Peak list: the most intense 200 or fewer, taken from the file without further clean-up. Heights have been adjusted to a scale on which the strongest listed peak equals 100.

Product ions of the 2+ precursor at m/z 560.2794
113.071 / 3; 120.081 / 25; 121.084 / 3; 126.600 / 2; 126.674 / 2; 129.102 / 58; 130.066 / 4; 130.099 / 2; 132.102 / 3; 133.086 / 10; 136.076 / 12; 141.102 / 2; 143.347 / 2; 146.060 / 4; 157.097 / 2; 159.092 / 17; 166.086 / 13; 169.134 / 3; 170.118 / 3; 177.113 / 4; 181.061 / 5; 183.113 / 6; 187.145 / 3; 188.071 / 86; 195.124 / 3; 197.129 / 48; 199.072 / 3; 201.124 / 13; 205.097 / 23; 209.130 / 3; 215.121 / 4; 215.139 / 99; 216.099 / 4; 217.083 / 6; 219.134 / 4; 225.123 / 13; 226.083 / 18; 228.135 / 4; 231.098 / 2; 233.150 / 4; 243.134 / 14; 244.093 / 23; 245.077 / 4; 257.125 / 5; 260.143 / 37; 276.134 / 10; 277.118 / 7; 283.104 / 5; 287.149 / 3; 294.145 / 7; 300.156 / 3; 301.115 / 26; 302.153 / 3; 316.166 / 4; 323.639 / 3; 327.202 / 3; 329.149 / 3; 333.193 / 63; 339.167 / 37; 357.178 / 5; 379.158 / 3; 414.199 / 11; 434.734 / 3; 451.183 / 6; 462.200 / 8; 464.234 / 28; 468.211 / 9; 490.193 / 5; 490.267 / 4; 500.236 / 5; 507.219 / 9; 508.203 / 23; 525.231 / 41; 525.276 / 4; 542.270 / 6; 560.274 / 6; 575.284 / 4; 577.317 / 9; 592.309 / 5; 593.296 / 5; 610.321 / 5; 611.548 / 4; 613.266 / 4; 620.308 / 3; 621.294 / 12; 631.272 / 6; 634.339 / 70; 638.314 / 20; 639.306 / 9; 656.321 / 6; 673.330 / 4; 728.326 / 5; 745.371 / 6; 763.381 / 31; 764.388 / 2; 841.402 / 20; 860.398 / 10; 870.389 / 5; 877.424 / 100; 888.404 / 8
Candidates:
1. ELNEGLMKW 0.99
Modifications: none; Theoretical neutral mass: 1118.5430 Da; Precursor error: +1.1 ppm; Share of listed intensity explained: 56%; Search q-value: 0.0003; Observed mass: 1118.544 Da
Annotated peaks: 159.092: W immonium, 205.097: y(1), 215.139: a(2), 216.099: internal-NE-CO, 225.123: b(2)-H2O, 226.083: internal-NE-H2O, 228.135: internal-LN, 243.134: b(2), 244.093: internal-NE, 260.143: internal-MK, 283.104: internal-NEG-H2O, 300.156: internal-EGL, 301.115: internal-NEG, 302.153: internal-GLM, 316.166: y(2)-NH3, 333.193: y(2), 339.167: b(3)-H2O, 357.178: b(3), 414.199: internal-LNEG, 464.234: y(3), 468.211: b(4)-H2O, 525.231: b(5)-H2O, 577.317: y(4), 634.339: y(5), 638.314: b(6)-H2O, 656.321: b(6), 745.371: y(6)-H2O, 763.381: y(6), 764.388: y(6) 13C, 860.398: y(7)-NH3, 877.424: y(7)

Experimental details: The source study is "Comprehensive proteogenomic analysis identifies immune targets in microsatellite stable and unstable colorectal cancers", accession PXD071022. Derived from Homo sapiens. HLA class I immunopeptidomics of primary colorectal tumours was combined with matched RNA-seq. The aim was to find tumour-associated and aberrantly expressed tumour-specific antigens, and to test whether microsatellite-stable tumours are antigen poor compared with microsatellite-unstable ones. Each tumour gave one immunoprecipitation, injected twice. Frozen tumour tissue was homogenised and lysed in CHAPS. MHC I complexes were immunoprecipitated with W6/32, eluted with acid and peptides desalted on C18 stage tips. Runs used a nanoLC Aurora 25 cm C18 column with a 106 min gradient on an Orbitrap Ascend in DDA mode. Sample details: material: primary tumor tissue (large intestine); clinical group: colorectal adenocarcinoma; extract: HLA class I peptides (W6/32 immunoprecipitation). Measurement was carried out with no protease digestion. Analysis was carried out on Orbitrap Ascend.